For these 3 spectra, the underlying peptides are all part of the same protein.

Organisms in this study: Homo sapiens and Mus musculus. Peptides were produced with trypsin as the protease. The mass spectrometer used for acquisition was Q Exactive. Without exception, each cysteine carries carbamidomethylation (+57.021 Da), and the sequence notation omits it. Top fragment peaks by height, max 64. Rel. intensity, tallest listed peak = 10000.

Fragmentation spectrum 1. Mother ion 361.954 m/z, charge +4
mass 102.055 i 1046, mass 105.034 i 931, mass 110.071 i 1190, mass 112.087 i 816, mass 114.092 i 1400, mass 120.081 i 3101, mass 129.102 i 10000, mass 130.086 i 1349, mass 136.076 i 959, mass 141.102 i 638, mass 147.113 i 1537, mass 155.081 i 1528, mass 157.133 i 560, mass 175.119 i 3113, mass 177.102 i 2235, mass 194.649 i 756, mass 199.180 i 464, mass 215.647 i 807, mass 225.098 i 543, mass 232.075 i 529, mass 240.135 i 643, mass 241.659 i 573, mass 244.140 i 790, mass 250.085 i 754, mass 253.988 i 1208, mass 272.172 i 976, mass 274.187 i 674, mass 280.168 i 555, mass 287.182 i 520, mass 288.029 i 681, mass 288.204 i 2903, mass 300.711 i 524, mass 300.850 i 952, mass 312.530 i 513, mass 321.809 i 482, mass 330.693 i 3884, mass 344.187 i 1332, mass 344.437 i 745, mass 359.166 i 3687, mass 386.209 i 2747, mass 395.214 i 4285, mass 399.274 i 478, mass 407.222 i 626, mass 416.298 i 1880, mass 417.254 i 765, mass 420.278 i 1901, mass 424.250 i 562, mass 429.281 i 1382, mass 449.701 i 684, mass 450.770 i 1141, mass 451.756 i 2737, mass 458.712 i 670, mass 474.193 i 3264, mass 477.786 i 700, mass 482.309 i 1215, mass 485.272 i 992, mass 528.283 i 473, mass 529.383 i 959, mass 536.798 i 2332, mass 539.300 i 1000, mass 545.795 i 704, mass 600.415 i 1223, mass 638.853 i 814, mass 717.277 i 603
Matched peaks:
- 175.12: y1
- 288.20: y2
- 416.30: y3
- 529.38: y4
- 600.42: y5
- 300.71: y5(2+)
- 429.28: y7(2+)
- 244.14: b2
- 359.17: b3
- 474.19: b4
- 717.28: b6
- 458.71: b8(2+)
- 399.27: y3-NH3
- 420.28: y7-H2O(2+)
- 477.79: y8-NH3(2+)
- 449.70: b8-H2O(2+)
- 102.06: imm. E
- 112.09: imm. R-NH3
Suggested sequence: RSDDNEKALKIR - very strong, 99%

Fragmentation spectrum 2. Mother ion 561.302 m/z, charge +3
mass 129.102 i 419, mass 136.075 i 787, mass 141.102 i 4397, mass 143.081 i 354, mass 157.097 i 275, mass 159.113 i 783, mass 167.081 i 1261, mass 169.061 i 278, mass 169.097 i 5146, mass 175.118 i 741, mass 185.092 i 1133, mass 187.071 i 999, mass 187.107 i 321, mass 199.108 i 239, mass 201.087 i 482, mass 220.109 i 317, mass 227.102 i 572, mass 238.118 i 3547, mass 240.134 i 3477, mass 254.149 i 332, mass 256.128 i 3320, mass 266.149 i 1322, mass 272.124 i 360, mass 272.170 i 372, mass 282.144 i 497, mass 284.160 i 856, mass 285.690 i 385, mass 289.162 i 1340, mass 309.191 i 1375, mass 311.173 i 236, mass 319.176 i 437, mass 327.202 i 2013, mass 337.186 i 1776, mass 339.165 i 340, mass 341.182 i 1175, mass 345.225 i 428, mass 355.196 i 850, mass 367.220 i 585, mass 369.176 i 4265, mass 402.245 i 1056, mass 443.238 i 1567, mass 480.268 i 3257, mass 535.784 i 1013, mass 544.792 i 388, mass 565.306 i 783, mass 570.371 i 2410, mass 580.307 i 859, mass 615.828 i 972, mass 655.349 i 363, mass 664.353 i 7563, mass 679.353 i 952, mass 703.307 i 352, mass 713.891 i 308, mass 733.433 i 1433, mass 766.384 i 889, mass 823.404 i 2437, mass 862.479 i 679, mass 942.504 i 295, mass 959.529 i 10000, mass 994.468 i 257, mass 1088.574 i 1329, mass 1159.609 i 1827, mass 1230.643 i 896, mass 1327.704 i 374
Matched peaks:
- 175.12: y1
- 345.23: y3
- 570.37: y5
- 285.69: y5(2+)
- 733.43: y6
- 367.22: y6(2+)
- 862.48: y7
- 959.53: y8
- 480.27: y8(2+)
- 1088.57: y9
- 544.79: y9(2+)
- 1159.61: y10
- 580.31: y10(2+)
- 1230.64: y11
- 615.83: y11(2+)
- 1327.70: y12
- 664.35: y12(2+)
- 713.89: y13(2+)
- 169.10: b2
- 256.13: b3
- 355.20: b4
- 942.50: y8-NH3
- 535.78: y9-H2O(2+)
- 655.35: y12-H2O(2+)
- 238.12: b3-H2O
- 337.19: b4-H2O
- 141.10: a2
- 327.20: a4
- 143.08: AA internal
- 157.10: PS-CO internal
- 159.11: SV-CO internal
- 167.08: PS-H2O internal
- 185.09: PS internal
- 187.11: SV internal
- 199.11: EP-CO internal
- 201.09: AE internal
- 227.10: EP internal
- 240.13: PAA internal
- 266.15: PSV-H2O internal
- 272.12: AAE internal
- 284.16: PSV internal
- 369.18: PAAE internal
- 136.08: imm. Y
Suggested sequence: APSVPAAEPEYPKGIR - very strong, 99%

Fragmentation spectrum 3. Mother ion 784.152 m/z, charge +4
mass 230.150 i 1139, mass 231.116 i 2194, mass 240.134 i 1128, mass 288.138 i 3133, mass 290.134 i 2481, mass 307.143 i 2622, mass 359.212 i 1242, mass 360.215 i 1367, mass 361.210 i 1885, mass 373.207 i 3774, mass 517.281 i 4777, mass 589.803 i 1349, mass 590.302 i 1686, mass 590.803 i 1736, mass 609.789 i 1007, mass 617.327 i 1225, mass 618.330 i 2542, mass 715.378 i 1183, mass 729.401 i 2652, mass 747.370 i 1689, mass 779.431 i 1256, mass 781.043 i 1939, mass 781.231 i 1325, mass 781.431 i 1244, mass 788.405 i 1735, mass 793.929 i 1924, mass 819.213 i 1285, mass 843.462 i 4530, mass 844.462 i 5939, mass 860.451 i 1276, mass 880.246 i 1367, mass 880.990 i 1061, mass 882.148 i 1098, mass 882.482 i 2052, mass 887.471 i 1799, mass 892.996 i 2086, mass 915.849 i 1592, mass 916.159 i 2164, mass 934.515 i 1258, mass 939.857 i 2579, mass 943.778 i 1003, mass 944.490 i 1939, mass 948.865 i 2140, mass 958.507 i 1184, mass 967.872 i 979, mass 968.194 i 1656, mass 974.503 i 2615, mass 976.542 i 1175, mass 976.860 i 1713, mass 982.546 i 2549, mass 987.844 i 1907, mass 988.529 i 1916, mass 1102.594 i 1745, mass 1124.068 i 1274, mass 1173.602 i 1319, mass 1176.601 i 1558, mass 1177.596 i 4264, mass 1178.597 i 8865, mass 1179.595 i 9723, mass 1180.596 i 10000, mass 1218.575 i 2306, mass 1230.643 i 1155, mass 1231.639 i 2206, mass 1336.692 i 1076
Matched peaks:
- 307.14: y2
- 517.28: y4
- 618.33: y5
- 747.37: y6
- 860.45: y7
- 1102.59: y9
- 1231.64: y10
- 729.40: y12(2+)
- 793.93: y13(2+)
- 843.46: y14(2+)
- 893.00: y15(2+)
- 958.51: y16(2+)
- 1124.07: y19(2+)
- 1173.60: y20(2+)
- 882.15: y23(3+)
- 987.84: y26(3+)
- 788.41: b8
- 887.47: b9
- 974.50: b10
- 1218.58: b12
- 609.79: b12(2+)
- 882.48: y23(3+) iso1
Suggested sequence: ATMDAGKLVSDEMVVELIEKNLETPLCK - very strong, 99%

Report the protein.
Adenylate kinase 2, mitochondrial (AK2, P54819, Homo sapiens).

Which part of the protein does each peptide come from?
APSVPAAEPEYPKGIR (2-17), ATMDAGKLVSDEMVVELIEKNLETPLCK (66-93), RSDDNEKALKIR (175-186).

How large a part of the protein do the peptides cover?
Coverage 23% (56/239 residues).